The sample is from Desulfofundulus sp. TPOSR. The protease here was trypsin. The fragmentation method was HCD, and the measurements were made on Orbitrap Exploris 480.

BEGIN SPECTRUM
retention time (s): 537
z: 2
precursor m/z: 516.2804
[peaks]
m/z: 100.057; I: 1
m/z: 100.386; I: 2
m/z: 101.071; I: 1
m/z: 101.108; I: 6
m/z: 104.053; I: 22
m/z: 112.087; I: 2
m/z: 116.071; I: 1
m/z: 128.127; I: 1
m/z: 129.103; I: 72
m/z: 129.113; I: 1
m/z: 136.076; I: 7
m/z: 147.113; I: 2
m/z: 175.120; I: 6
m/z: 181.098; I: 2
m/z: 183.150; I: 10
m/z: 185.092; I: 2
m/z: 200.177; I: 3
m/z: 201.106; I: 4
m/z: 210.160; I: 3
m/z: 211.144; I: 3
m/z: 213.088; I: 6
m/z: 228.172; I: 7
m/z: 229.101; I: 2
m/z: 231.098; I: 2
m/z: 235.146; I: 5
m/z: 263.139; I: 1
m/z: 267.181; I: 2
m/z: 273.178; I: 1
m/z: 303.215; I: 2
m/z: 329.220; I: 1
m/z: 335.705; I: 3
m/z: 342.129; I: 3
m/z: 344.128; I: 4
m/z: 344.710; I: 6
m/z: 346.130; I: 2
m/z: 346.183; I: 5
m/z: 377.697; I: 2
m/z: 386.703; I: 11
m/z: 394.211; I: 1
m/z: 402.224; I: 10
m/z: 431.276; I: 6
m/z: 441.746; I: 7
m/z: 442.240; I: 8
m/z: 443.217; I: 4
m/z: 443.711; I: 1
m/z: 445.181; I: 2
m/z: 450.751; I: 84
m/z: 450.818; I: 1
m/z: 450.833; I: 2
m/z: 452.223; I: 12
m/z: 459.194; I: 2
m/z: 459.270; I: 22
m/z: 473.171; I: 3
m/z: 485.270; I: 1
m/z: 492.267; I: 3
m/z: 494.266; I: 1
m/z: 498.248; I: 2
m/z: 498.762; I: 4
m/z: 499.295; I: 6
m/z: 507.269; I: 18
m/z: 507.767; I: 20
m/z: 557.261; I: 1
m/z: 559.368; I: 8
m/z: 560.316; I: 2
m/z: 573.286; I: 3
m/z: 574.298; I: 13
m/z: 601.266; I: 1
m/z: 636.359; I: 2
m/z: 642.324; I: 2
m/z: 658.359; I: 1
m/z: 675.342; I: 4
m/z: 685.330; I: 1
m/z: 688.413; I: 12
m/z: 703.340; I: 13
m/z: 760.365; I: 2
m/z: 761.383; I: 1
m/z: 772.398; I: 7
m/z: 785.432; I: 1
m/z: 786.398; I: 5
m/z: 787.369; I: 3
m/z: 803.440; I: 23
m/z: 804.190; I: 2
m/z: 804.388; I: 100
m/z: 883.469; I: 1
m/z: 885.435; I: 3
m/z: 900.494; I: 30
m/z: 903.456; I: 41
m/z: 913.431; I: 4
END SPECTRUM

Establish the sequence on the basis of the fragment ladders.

The precursor ion at m/z 516.2804 carries charge 2+, so its neutral mass is 1030.546 Da.

y series, reading in from the C-terminus, initial value water plus a proton (19.018):
y1 175.120: +156.102 = R
y3 346.183: +171.063 = a gap that could be G + N
y4 459.270: +113.087 = L/I
y5 574.298: +115.028 = D
y6 703.340: +129.042 = E
y7 804.388: +101.048 = T
y8 903.456: +99.068 = V
Between the last y ion and the whole peptide (MH+): 128.10 = K

b series, N-terminal end first, starting from the mass of a proton (1.007):
b2 228.172: +227.165 = a gap that could be K + V
b3 329.220: +101.048 = T
b5 573.286: +244.066 = a gap that could be D + E

Result: KVTEDL{171.063}R, incomplete where a mass is shown. I and L are not distinguished.

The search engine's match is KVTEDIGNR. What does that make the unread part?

The gap of 171.063 is GN, calculated 171.064.
Whole peptide: calculated 1030.541 Da, measured 1030.546.

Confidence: very high
Ions assigned: 101.11 -> a1, 112.09 -> imm. R-NH3, 129.11 -> imm. R, 175.12 -> y1, 200.18 -> a2, 210.16 -> b2-H2O, 211.14 -> b2-NH3, 213.09 -> internal TE-H2O, 228.17 -> b2, 231.10 -> internal TE, 329.22 -> b3, 346.18 -> y3, 442.24 -> y4-NH3, 459.27 -> y4, 507.77 -> prec-NH3²⁺, 573.29 -> b5, 574.30 -> y5, 685.33 -> y6-H2O, 703.34 -> y6, 804.39 -> y7, 903.46 -> y8